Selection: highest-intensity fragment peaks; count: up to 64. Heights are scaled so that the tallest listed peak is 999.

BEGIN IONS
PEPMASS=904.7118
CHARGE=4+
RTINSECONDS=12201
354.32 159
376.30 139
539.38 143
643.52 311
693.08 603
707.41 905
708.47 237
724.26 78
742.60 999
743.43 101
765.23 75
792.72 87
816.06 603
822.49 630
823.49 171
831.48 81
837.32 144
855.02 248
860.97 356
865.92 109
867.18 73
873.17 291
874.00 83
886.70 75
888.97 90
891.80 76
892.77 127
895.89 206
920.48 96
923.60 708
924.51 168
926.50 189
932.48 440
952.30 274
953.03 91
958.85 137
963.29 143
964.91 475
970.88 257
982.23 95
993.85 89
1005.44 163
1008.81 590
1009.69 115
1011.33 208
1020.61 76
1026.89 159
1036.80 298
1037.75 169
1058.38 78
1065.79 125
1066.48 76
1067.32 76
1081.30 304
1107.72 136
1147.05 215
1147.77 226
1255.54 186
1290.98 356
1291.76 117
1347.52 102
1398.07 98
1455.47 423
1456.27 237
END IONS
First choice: [+229.1629]-SFGHPSSVAGEVVFNTGLGGYSEALTDPAYK[+229.1629]
Posterior probability: 99%
Competing matches: n/a
PTMs: a TMT 6/10/11-plex tag on the N-terminus and a TMT 6/10/11-plex tag on K31 | Elemental formula: C158[13C]8H249N37[15N]2O51 | Bonds covered: 16 of 30 | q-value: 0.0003 | Protein: Carbamoyl-phosphate synthase [ammonia], mitochondrial (Cps1, P07756) | Residues: 60-90 | Organism: Rattus norvegicus | Peptide ends: one end was not made by the enzyme
Matched peaks: {"354.32": "y4++", "376.30": "y1+", "539.38": "y2+", "643.52": "b11++", "693.08": "b12++", "707.41": "y4+", "708.47": "y4+ isotope", "742.60": "b13++", "816.06": "b14++", "822.49": "y5+", "823.49": "y5+ isotope", "873.17": "b15++", "923.60": "y6+", "924.51": "y6+ isotope", "952.30": "b17++", "993.85": "y17++", "1008.81": "b18++", "1036.80": "y7+", "1037.75": "y7+ isotope", "1065.79": "b20++", "1107.72": "y8+", "1147.05": "b21++", "1255.54": "b23++", "1290.98": "b24++", "1347.52": "b25++", "1398.07": "b26++", "1455.47": "b27++"}

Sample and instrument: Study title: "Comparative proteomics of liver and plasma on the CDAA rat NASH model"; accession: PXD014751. Sampled organism(s): Rattus norvegicus. The peptides result from digestion with trypsin. Precursors were fragmented using CID; instrument: Orbitrap Fusion Lumos. Expect fragment mass errors of up to 0.5 m/z.